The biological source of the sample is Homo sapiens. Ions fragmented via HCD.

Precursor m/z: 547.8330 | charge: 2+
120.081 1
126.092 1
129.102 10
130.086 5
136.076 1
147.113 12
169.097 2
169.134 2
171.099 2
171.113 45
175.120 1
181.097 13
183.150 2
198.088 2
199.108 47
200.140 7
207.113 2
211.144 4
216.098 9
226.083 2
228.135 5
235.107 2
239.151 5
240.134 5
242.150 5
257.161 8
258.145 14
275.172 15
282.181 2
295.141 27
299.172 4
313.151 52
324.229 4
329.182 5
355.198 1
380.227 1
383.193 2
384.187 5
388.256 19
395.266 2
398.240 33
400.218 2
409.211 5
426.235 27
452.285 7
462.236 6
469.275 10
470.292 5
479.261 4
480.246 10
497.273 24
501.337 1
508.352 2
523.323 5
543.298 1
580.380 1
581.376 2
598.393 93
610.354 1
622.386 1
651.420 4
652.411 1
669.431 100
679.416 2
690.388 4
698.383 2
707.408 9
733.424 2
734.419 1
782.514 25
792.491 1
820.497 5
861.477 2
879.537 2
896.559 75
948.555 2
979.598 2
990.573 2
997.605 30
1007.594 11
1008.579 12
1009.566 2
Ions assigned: {"129.102": "y1-H2O", "130.086": "y1-NH3", "147.113": "y1", "169.097": "internal AP", "171.113": "a2", "181.097": "b2-H2O", "183.150": "internal PI-CO", "198.088": "internal TN-H2O", "199.108": "b2", "200.140": "internal NI-CO", "211.144": "internal PI", "216.098": "internal TN", "228.135": "internal NI", "242.150": "internal IQ", "257.161": "y2-H2O", "258.145": "y2-NH3", "275.172": "y2", "282.181": "internal IAP", "295.141": "b3-H2O", "299.172": "internal NIA", "313.151": "b3", "324.229": "internal PII", "329.182": "internal TNI", "388.256": "y3", "395.266": "internal IAPI", "398.240": "a4", "400.218": "internal TNIA", "409.211": "b4-NH3", "426.235": "b4", "452.285": "internal PIIQ", "469.275": "a5", "479.261": "b5-H2O", "480.246": "b5-NH3", "497.273": "b5", "501.337": "y4", "598.393": "y5", "669.431": "y6", "679.416": "a7", "690.388": "b7-NH3", "707.408": "b7", "782.514": "y7", "820.497": "b8", "879.537": "y8-NH3", "896.559": "y8", "948.555": "b9", "979.598": "y9-H2O", "997.605": "y9"}
Best hit: PTNIAPIIQK
Assignment confidence: confident, 99%
Competing matches: n/a
Chemical formula: C50H87N13O14 | Theoretical neutral mass: 1093.6495 Da | Backbone bonds with an ion: 9 of 9 | Source protein: Copine-4 (CPNE4, Q96A23) | Residues: 410-419 | Taxon: Homo sapiens | Observed mass: 1093.651 Da | Order not fixed by the main ion series: none